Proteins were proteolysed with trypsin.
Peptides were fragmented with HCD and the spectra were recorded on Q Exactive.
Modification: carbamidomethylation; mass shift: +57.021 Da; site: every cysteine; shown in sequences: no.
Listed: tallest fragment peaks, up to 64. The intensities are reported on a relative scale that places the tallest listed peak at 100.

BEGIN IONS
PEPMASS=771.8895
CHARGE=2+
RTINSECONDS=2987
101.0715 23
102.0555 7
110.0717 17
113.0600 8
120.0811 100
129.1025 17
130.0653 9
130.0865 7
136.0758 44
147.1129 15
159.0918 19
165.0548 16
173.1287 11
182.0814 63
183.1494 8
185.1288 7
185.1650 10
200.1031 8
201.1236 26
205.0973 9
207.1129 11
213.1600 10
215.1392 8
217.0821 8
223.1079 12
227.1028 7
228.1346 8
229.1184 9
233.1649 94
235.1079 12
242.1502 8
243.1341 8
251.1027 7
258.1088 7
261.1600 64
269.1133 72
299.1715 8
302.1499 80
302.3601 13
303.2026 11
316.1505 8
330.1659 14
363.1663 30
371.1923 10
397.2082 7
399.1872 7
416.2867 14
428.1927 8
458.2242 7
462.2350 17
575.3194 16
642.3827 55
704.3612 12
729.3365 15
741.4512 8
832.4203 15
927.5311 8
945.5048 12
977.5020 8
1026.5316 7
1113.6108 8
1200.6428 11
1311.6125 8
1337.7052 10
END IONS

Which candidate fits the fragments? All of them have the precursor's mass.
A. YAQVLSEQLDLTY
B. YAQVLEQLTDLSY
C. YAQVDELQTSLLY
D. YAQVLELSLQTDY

Option B, YAQVLEQLTDLSY. Compare the matched b and y ions: 5 for A, 9 for B, 4 for C and 6 for D.

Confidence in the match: secure, 99%
Assignments: [(101.0715, "Imm-Q"), (102.0555, "Imm-E"), (136.0758, "Imm-Y"), (182.0814, "y1"), (207.1129, "a2"), (235.1079, "b2"), (251.1027, "y2-H2O"), (269.1133, "y2"), (299.1715, "AQV internal"), (316.1505, "DLS internal"), (330.1659, "LTD internal"), (363.1663, "b3"), (371.1923, "LEQ internal"), (458.2242, "QLTD internal"), (462.2350, "b4"), (575.3194, "b5"), (704.3612, "b6"), (832.4203, "b7"), (945.5048, "b8")]